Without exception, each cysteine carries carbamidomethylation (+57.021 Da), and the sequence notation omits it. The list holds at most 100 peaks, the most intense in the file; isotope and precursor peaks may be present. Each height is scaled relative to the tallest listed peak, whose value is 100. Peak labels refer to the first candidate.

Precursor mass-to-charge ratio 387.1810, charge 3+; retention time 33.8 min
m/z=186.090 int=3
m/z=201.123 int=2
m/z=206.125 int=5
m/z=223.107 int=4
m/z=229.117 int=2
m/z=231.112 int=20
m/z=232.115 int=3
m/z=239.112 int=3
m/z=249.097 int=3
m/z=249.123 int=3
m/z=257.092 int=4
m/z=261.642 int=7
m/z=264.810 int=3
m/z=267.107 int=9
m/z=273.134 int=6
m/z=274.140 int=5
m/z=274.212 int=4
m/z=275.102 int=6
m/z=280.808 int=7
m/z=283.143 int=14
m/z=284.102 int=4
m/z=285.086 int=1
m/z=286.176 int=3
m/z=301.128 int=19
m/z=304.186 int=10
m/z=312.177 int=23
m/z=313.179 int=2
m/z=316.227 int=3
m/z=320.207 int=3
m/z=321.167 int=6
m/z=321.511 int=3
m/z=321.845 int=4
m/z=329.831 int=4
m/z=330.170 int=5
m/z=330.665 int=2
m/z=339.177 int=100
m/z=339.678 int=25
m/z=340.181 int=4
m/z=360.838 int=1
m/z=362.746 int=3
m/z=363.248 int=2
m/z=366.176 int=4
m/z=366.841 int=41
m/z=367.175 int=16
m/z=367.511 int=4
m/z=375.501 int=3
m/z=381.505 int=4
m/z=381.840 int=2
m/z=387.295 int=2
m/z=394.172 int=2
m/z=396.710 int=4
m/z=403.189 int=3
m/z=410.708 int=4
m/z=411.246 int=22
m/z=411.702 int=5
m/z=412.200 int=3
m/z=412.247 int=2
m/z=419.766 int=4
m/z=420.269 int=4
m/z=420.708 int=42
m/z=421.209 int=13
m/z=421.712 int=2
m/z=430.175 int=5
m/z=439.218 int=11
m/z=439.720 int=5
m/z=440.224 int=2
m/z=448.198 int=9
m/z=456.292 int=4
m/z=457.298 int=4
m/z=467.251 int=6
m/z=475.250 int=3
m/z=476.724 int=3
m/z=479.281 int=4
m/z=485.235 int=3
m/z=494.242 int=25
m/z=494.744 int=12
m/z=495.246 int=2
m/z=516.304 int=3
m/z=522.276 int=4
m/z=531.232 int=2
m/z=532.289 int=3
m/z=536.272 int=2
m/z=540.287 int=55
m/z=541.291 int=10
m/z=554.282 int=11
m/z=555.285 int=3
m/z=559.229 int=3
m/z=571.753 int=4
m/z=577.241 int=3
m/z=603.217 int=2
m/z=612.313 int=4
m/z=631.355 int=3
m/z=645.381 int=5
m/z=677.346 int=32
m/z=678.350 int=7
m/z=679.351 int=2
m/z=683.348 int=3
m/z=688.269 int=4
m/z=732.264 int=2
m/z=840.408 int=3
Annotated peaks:
201.123 → int(EV-CO)
206.125 → y3++
229.117 → int(EV)
239.112 → int(HE-CO)
249.097 → int(HE-H2O)
261.642 → y4-H2O++
267.107 → int(HE)
273.134 → int(YH-CO)
280.808 → y6+++
301.128 → int(YH)
312.177 → y2
313.179 → y2 13C
329.831 → y7+++
330.170 → y5-H2O++
330.665 → y5-NH3++
339.177 → y5++
339.678 → y5++ 13C
340.181 → y5++ 13C2
366.176 → int(HEV)
381.505 → precursor-NH3+++
381.840 → precursor-NH3+++ 13C
411.246 → y3
411.702 → y6-H2O++
412.200 → y6-H2O++ 13C
412.247 → y3 13C
420.708 → y6++
421.209 → y6++ 13C
421.712 → y6++ 13C2
430.175 → int(YHE)
448.198 → int(FYH)
485.235 → y7-H2O++
494.242 → y7++
494.744 → y7++ 13C
495.246 → y7++ 13C2
522.276 → y4-H2O
540.287 → y4
541.291 → y4 13C
577.241 → int(FYHE)
677.346 → y5
678.350 → y5 13C
679.351 → y5 13C2
840.408 → y6
First choice: (carb)-EFYHEVHR
Est. probability: 99%
Modified residues: carbamylation on the N-terminus
Molecular formula: C52H70N16O15
Precursor mass error: +0.4 ppm
Explained intensity: 63%
Protein: Pre-mRNA-processing-splicing factor 8 (PRPF8, Q6P2Q9)
Taxon: Homo sapiens
Residues the ladder does not order: H7-R8

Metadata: The sample derives from Homo sapiens. Experimental condition: strain: BT-474; material: cultured breast cancer cells; extract: full proteome, hydrophilic strong anion exchange fractionation; fraction: 19. The digest was prepared with trypsin. Fragmentation: HCD.